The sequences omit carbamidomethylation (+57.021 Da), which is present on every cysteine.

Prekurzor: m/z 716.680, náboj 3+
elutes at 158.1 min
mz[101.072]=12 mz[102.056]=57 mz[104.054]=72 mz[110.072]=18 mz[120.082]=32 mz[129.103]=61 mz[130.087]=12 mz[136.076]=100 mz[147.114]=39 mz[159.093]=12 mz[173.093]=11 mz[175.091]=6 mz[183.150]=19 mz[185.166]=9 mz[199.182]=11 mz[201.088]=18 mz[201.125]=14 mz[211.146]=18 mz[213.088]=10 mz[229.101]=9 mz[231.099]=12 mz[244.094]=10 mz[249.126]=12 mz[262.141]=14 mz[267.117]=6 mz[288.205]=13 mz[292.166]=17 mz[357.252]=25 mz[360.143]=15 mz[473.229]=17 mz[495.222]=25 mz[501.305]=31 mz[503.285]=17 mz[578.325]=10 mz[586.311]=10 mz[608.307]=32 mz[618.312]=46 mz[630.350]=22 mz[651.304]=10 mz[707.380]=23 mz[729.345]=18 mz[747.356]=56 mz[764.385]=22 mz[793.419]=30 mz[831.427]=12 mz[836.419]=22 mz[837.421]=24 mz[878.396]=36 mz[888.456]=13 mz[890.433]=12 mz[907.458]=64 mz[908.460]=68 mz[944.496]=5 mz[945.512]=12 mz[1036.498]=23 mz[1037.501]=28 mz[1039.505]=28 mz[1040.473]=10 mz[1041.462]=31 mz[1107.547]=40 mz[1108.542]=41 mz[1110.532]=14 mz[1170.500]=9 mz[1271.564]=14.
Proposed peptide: YKPMMIITEYMEN[Deamidated]GALDK
Assignment confidence: 0.99
Modified residues: deamidation on N13
Calculated mass: 2146.9989 Da
Share of listed intensity explained: 44%
Cleavages seen: 12 of 17
Neutral mass: 2147.018 Da
Order not shown by the fragments: Y1-K2, P3-M5, G14-L16
Peak identities:
mz[101.072]=12[unassigned] mz[102.056]=57[E immonium] mz[104.054]=72[M immonium] mz[110.072]=18[unassigned] mz[120.082]=32[unassigned] mz[129.103]=61[y1-H2O] mz[130.087]=12[y1-NH3] mz[136.076]=100[Y immonium] mz[147.114]=39[y1] mz[159.093]=12[unassigned] mz[173.093]=11[unassigned] mz[175.091]=6[unassigned] mz[183.150]=19[unassigned] mz[185.166]=9[unassigned] mz[199.182]=11[unassigned] mz[201.088]=18[unassigned] mz[201.125]=14[unassigned] mz[211.146]=18[unassigned] mz[213.088]=10[unassigned] mz[229.101]=9[unassigned] mz[231.099]=12[unassigned] mz[244.094]=10[internal-N[Deamidated]GA] mz[249.126]=12[unassigned] mz[262.141]=14[y2] mz[267.117]=6[unassigned] mz[288.205]=13[unassigned] mz[292.166]=17[b2] mz[357.252]=25[unassigned] mz[360.143]=15[internal-PMM] mz[473.229]=17[internal-PMMI] mz[495.222]=25[unassigned] mz[501.305]=31[unassigned] mz[503.285]=17[y5] mz[578.325]=10[unassigned] mz[586.311]=10[internal-PMMII] mz[608.307]=32[unassigned] mz[618.312]=46[y6] mz[630.350]=22[unassigned] mz[651.304]=10[b5] mz[707.380]=23[unassigned] mz[729.345]=18[y7-H2O] mz[747.356]=56[y7] mz[764.385]=22[b6] mz[793.419]=30[unassigned] mz[831.427]=12[unassigned] mz[836.419]=22[unassigned] mz[837.421]=24[unassigned] mz[878.396]=36[y8] mz[888.456]=13[unassigned] mz[890.433]=12[unassigned] mz[907.458]=64[unassigned] mz[908.460]=68[unassigned] mz[944.496]=5[unassigned] mz[945.512]=12[unassigned] mz[1036.498]=23[unassigned] mz[1037.501]=28[unassigned] mz[1039.505]=28[unassigned] mz[1040.473]=10[unassigned] mz[1041.462]=31[y9] mz[1107.547]=40[unassigned] mz[1108.542]=41[unassigned] mz[1110.532]=14[unassigned] mz[1170.500]=9[y10] mz[1271.564]=14[y11].

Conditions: Taxon: Homo sapiens. Recorded for this sample: strain: HMEC; material: cell line. Proteins were subjected to digestion with trypsin. The spectra were recorded with HCD fragmentation.